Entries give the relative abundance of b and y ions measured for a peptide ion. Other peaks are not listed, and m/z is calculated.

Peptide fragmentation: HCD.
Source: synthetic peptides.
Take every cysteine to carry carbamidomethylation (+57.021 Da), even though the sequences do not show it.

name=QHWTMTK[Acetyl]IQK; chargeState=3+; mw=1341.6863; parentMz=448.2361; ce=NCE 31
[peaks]
> 147.113 560 <y_1>
> 266.125 210 <b_2>
> 275.171 350 <y_2>
> 279.684 50 <y_4^2+>
> 330.208 40 <y_5^2+>
> 388.255 580 <y_3>
> 452.204 270 <b_3>
> 553.252 440 <b_4>
> 558.361 740 <y_4>
> 659.409 1000 <y_5>
> 684.292 140 <b_5>
> 785.340 110 <b_6>
> 790.449 120 <y_6>

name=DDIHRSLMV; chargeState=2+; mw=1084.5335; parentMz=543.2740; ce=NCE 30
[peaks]
> 118.086 130 <y_1>
> 231.061 130 <b_2>
> 249.127 340 <y_2>
> 319.156 50 <b_5^2+>
> 344.145 30 <b_3>
> 362.211 20 <y_3>
> 362.672 380 <b_6^2+>
> 371.705 400 <y_6^2+>
> 419.214 1000 <b_7^2+>
> 428.247 430 <y_7^2+>
> 481.204 80 <b_4>
> 484.735 590 <b_8^2+>
> 485.761 100 <y_8^2+>
> 605.344 330 <y_5>
> 637.305 80 <b_5>
> 724.337 120 <b_6>
> 742.403 510 <y_6>
> 837.421 410 <b_7>
> 855.487 80 <y_7>
> 968.462 120 <b_8>

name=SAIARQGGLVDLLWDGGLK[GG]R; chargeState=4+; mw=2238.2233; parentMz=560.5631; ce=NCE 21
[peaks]
> 159.076 210 <b_2>
> 175.119 20 <y_1>
> 272.160 60 <b_3>
> 294.185 10 <y_4^2+>
> 322.696 40 <y_5^2+>
> 342.693 10 <b_7^2+>
> 343.198 20 <b_4>
> 371.204 30 <b_8^2+>
> 380.209 50 <y_6^2+>
> 417.257 30 <y_2>
> 427.746 70 <b_9^2+>
> 462.589 60 <y_11^3+>
> 473.249 210 <y_7^2+>
> 477.280 50 <b_10^2+>
> 499.299 10 <b_5>
> 500.284 10 <y_12^3+>
> 529.791 100 <y_8^2+>
> 534.793 130 <b_11^2+>
> 586.333 50 <y_9^2+>
> 587.362 50 <y_4>
> 591.336 150 <b_12^2+>
> 627.357 10 <b_6>
> 633.018 40 <y_16^3+>
> 643.846 230 <y_10^2+>
> 647.878 90 <b_13^2+>
> 656.697 470 <y_17^3+>
> 684.379 10 <b_7>
> 689.044 40 <b_19^3+>
> 693.380 150 <y_11^2+>
> 694.392 1000 <y_18^3+>
> 718.071 40 <y_19^3+>
> 740.917 10 <b_14^2+>
> 741.400 60 <b_8>
> 749.922 20 <y_12^2+>
> 759.411 200 <y_6>
> 778.433 20 <y_13^2+>
> 798.431 10 <b_15^2+>
> 806.944 20 <y_14^2+>
> 854.484 110 <b_9>
> 945.490 160 <y_7>
> 1058.574 10 <y_8>
> 1068.580 30 <b_11>
> 1181.664 20 <b_12>

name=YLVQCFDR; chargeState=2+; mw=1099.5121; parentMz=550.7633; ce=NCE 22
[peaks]
> 175.119 50 <y_1>
> 277.155 960 <b_2>
> 290.146 40 <y_2>
> 363.155 50 <y_5^2+>
> 376.223 200 <b_3>
> 412.690 370 <y_6^2+>
> 437.214 60 <y_3>
> 469.232 90 <y_7^2+>
> 504.282 50 <b_4>
> 597.245 320 <y_4>
> 664.312 20 <b_5>
> 725.304 650 <y_5>
> 824.372 1000 <y_6>
> 926.408 20 <b_7>
> 937.456 80 <y_7>

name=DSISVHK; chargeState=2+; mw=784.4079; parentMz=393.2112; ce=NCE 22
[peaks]
> 147.113 250 <y_1>
> 203.066 330 <b_2>
> 284.172 140 <y_2>
> 292.182 240 <y_5^2+>
> 316.150 60 <b_3>
> 335.698 330 <y_6^2+>
> 383.240 80 <y_3>
> 403.182 20 <b_4>
> 470.272 1000 <y_4>
> 583.356 590 <y_5>
> 639.310 70 <b_6>
> 670.388 40 <y_6>

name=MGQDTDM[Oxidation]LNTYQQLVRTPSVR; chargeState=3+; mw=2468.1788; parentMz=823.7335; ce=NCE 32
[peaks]
> 175.119 240 <y_1>
> 189.069 100 <b_2>
> 274.187 10 <y_2>
> 317.128 170 <b_3>
> 358.214 30 <y_6^2+>
> 407.748 30 <y_7^2+>
> 432.155 120 <b_4>
> 458.272 110 <y_4>
> 464.290 30 <y_8^2+>
> 528.320 60 <y_9^2+>
> 533.202 20 <b_5>
> 559.320 80 <y_5>
> 592.349 110 <y_10^2+>
> 648.229 30 <b_6>
> 673.881 210 <y_11^2+>
> 724.404 380 <y_12^2+>
> 781.426 1000 <y_13^2+>
> 837.968 590 <y_14^2+>
> 911.486 270 <y_15^2+>
> 968.999 250 <y_16^2+>
> 1019.523 250 <y_17^2+>
> 1054.991 10 <b_18^2+>
> 1077.036 360 <y_18^2+>
> 1141.066 20 <y_19^2+>
> 1169.576 90 <y_20^2+>

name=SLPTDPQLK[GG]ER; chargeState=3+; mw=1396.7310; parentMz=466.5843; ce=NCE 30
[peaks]
> 175.119 140 <y_1>
> 201.123 310 <b_2>
> 304.162 240 <y_2>
> 330.195 40 <y_4^2+>
> 442.751 700 <y_6^2+>
> 500.265 100 <y_7^2+>
> 546.299 400 <y_3>
> 550.788 30 <y_8^2+>
> 599.315 810 <y_9^2+>
> 659.383 360 <y_4>
> 787.442 110 <y_5>
> 884.495 1000 <y_6>
> 999.522 350 <y_7>
> 1100.569 190 <y_8>

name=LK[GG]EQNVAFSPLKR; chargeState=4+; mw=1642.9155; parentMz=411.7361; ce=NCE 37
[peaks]
> 175.119 350 <y_1>
> 243.140 50 <b_3^2+>
> 257.179 420 <y_4^2+>
> 300.695 300 <y_5^2+>
> 303.214 170 <y_2>
> 356.229 90 <b_2>
> 374.229 100 <y_6^2+>
> 409.748 130 <y_7^2+>
> 416.298 240 <y_3>
> 459.282 20 <y_8^2+>
> 485.272 90 <b_3>
> 513.351 1000 <y_4>
> 600.383 790 <y_5>
> 613.330 60 <b_4>
> 727.373 40 <b_5>
> 747.451 280 <y_6>
> 818.488 160 <y_7>

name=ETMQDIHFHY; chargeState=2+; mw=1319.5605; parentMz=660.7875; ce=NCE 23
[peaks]
> 182.081 200 <y_1>
> 231.098 260 <b_2>
> 319.140 310 <y_2>
> 362.138 80 <b_3>
> 466.208 370 <y_3>
> 480.222 100 <y_7^2+>
> 490.197 80 <b_4>
> 545.742 1000 <y_8^2+>
> 570.251 750 <b_9^2+>
> 596.266 420 <y_9^2+>
> 603.267 660 <y_4>
> 605.224 160 <b_5>
> 716.352 310 <y_5>
> 718.308 130 <b_6>
> 831.378 700 <y_6>
> 855.367 170 <b_7>
> 959.437 540 <y_7>
> 1002.435 170 <b_8>
> 1090.477 460 <y_8>
> 1139.494 70 <b_9>

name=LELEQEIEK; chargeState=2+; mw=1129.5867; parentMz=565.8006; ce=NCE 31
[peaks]
> 147.113 80 <y_1>
> 243.134 690 <b_2>
> 276.155 90 <y_2>
> 356.218 50 <b_3>
> 389.239 120 <y_3>
> 444.737 40 <y_7^2+>
> 485.261 20 <b_4>
> 518.282 100 <y_4>
> 613.319 60 <b_5>
> 646.341 200 <y_5>
> 742.362 40 <b_6>
> 775.383 360 <y_6>
> 888.467 1000 <y_7>
> 1017.510 270 <y_8>

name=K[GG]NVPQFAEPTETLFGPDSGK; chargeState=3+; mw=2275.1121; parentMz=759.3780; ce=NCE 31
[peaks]
> 147.113 30 <y_1>
> 204.134 50 <y_2>
> 291.166 140 <y_3>
> 341.188 90 <b_5^2+>
> 354.172 30 <y_7^2+>
> 357.188 90 <b_2>
> 406.193 20 <y_4>
> 410.714 10 <y_8^2+>
> 414.722 130 <b_6^2+>
> 450.240 90 <b_7^2+>
> 456.257 560 <b_3>
> 503.246 250 <y_5>
> 514.762 50 <b_8^2+>
> 553.309 30 <b_4>
> 560.267 870 <y_6>
> 563.288 20 <b_9^2+>
> 613.812 20 <b_10^2+>
> 624.809 590 <y_12^2+>
> 678.333 10 <b_11^2+>
> 681.368 420 <b_5>
> 689.330 90 <y_13^2+>
> 707.336 1000 <y_7>
> 728.857 50 <b_12^2+>
> 785.399 50 <b_13^2+>
> 820.420 270 <y_8>
> 828.436 240 <b_6>
> 899.473 230 <b_7>
> 910.939 60 <y_17^2+>
> 921.468 360 <y_9>
> 1028.516 530 <b_8>
> 1050.510 210 <y_10>
> 1151.558 190 <y_11>
> 1226.616 20 <b_10>
> 1248.611 610 <y_12>
> 1355.659 20 <b_11>
> 1377.653 70 <y_13>
> 1448.690 30 <y_14>
> 1595.759 20 <y_15>

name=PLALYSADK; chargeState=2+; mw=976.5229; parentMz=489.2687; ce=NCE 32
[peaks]
> 147.113 90 <y_1>
> 211.144 380 <b_2>
> 262.140 150 <y_2>
> 282.181 280 <b_3>
> 333.177 150 <y_3>
> 395.265 50 <b_4>
> 420.209 310 <y_4>
> 558.329 20 <b_5>
> 583.272 390 <y_5>
> 696.356 290 <y_6>
> 767.393 1000 <y_7>
> 880.477 490 <y_8>

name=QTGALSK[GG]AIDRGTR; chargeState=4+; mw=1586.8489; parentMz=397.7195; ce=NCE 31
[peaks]
> 175.119 40 <y_1>
> 230.114 50 <b_2>
> 245.148 120 <y_4^2+>
> 302.662 60 <y_5^2+>
> 333.188 60 <y_3>
> 344.197 10 <y_8^3+>
> 358.172 40 <b_4>
> 359.204 220 <y_6^2+>
> 373.207 80 <y_9^3+>
> 394.722 1000 <y_7^2+>
> 410.902 40 <y_10^3+>
> 434.581 20 <y_11^3+>
> 453.588 10 <y_12^3+>
> 471.256 20 <b_5>
> 487.271 120 <y_13^3+>
> 489.289 60 <y_4>
> 515.791 220 <y_8^2+>
> 559.307 600 <y_9^2+>
> 615.849 240 <y_10^2+>
> 651.368 80 <y_11^2+>
> 679.879 50 <y_12^2+>

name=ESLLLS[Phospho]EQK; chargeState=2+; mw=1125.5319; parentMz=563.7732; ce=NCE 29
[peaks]
> 147.113 800 <y_1>
> 217.082 650 <b_2>
> 275.171 230 <y_2>
> 330.166 570 <b_3>
> 399.194 200 <y_6^2+>
> 455.736 150 <y_7^2+>
> 571.212 1000 <y_4>
> 684.296 660 <y_5>
> 797.380 990 <y_6>
> 910.465 440 <y_7>
> 997.497 210 <y_8>